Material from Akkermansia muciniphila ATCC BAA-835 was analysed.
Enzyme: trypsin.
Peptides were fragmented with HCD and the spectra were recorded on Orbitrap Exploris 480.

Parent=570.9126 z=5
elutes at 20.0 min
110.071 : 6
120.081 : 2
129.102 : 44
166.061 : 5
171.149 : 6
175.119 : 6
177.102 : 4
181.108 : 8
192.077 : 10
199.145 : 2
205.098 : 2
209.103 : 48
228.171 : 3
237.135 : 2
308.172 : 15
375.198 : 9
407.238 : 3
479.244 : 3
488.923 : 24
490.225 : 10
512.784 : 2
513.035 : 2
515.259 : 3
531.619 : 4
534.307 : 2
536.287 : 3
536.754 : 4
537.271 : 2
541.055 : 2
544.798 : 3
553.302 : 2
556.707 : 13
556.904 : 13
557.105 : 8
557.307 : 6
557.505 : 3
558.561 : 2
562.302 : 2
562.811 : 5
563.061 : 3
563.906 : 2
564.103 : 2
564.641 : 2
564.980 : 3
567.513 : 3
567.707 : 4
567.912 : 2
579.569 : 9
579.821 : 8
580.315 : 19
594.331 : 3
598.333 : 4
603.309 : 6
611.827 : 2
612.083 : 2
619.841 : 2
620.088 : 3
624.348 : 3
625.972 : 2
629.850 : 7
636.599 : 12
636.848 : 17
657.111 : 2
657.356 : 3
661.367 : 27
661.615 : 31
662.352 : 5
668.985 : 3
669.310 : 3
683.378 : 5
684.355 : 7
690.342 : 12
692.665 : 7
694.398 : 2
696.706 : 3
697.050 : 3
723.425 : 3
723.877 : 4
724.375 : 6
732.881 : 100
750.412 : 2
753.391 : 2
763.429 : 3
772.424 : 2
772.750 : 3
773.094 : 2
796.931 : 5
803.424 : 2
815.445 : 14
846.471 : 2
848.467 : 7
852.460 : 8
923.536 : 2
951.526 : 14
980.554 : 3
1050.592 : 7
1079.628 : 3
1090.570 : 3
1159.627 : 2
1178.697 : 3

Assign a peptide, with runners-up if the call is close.
AHVVEARPGLEVKPGDRVHLSIDAER (confidence 0.99)

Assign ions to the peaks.
175.119: y1+; 375.198: y3+; 490.225: y4+; 603.309: y5+; 690.342: y6+; 803.424: y7+; 598.333: y10++; 684.355: y12++; 732.881: y13++; 488.923: y13+++; 796.931: y14++; 531.619: y14+++; 846.471: y15++; 564.641: y15+++; 696.706: y19+++; 772.424: y21+++; 815.445: y22+++; 848.467: y23+++; 556.707: y25^5; 209.103: b2+; 308.172: b3+; 407.238: b4+; 536.287: b5+; 763.429: b7+; 1159.627: b11+; 580.315: b11++; 629.850: b12++; 683.378: b19+++; 723.877: y13-H2O++; 724.375: y13-NH3++; 181.108: a2+; 567.513: prec-NH3^5; 171.149: internal VV-CO; 199.145: internal VV; 228.171: internal VK; 237.135: internal HV; 110.071: immonium H; 556.904: y25^5 M+1; 557.105: y25^5 M+2; 557.307: y25^5 M+3; 564.980: y15+++ M+1